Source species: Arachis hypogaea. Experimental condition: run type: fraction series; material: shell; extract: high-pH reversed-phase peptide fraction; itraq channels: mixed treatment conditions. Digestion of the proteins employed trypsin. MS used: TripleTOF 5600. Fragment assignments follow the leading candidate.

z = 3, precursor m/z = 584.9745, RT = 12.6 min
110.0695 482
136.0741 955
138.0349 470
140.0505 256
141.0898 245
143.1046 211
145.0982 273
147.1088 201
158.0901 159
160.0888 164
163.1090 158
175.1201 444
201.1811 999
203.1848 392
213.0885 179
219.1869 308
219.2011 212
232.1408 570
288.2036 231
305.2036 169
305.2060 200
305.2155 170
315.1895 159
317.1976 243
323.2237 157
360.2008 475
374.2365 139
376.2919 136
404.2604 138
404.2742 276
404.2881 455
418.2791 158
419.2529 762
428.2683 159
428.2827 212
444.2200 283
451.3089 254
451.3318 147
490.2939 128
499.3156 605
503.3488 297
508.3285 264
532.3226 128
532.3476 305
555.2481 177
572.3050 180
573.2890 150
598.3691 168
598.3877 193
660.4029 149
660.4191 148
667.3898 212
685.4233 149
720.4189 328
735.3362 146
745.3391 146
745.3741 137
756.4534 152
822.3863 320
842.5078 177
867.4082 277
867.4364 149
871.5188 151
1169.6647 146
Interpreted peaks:
* 136.07 = imm(Y)
* 419.25 = b1
* 360.20 = y3
* 175.12 = y1
* 822.39 = y7
* 532.35 = b2
* 555.25 = y5-NH3
* 842.51 = b5-H2O
* 305.22 = tag ion
* 158.09 = y1-NH3
* 660.40 = b3
* 735.34 = y6
Candidates:
1) (+304.21)-NLQVTASYPDGQR (confidence 99%)
PTMs: an iTRAQ 8-plex tag on the N-terminus | Formula: C68[13C]7H121N22[15N]O25 | Precursor error: -5.3 ppm | Explained intensity: 25% | Protein: Mannose/glucose-binding lectin (lec, Q43374) | Residues: 210-222 | Species: Arachis hypogaea | Measured neutral mass: 1751.902 Da | Stretches of unproven order: V4-A6, Y8-D10, G11-Q12